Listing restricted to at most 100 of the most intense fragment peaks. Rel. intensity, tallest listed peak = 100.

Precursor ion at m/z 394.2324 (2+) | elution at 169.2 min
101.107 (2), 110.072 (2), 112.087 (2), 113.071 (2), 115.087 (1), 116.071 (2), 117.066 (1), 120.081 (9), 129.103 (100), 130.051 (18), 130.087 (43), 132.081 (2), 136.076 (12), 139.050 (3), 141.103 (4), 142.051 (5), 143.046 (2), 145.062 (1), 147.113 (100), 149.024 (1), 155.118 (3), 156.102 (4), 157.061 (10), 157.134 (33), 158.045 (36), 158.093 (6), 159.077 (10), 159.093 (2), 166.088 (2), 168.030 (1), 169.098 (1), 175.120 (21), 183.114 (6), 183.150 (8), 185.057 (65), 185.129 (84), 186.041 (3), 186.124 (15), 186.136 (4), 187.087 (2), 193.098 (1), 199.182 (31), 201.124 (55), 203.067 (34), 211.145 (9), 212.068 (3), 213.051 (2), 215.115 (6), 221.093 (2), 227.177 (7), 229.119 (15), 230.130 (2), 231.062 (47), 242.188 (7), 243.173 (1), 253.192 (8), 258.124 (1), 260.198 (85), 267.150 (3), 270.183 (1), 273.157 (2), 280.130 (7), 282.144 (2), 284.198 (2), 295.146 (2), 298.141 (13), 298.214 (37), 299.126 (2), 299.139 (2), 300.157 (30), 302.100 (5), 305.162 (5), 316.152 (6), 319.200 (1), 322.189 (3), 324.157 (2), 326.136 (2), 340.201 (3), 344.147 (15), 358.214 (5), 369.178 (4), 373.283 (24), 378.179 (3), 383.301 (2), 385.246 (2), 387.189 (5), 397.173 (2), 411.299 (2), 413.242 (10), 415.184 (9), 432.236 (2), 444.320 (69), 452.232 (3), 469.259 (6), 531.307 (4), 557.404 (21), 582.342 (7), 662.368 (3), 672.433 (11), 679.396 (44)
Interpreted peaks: 101.107 = imm K, 129.103 = y1-18, 130.087 = y1-17, 147.113 = y1, 203.067 = a2, 213.051 = b2-18, 231.062 = b2, 242.188 = y2-18, 243.173 = y2-17, 260.198 = y2, 298.214 = int(IAL), 300.157 = int(DIA), 316.152 = a3, 326.136 = b3-18, 344.147 = b3, 373.283 = y3, 387.189 = a4, 397.173 = b4-18, 411.299 = int(IALI), 413.242 = int(DIAL), 415.184 = b4, 444.320 = y4, 557.404 = y5, 672.433 = y6
Proposed peptide: N(deam)DIALIK
Confidence: fair
Alternatives: N(deam)DIALLK, speculative
The sequence fits with Ile and with Leu.
Precursor neutral mass: 786.450 Da

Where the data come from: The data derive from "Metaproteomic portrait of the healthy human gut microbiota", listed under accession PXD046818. Conditions of this sample: organism: human gut metagenome; material: feces; clinical group: healthy. enzyme=trypsin. Which instrument and fragmentation? orbitrap and HCD.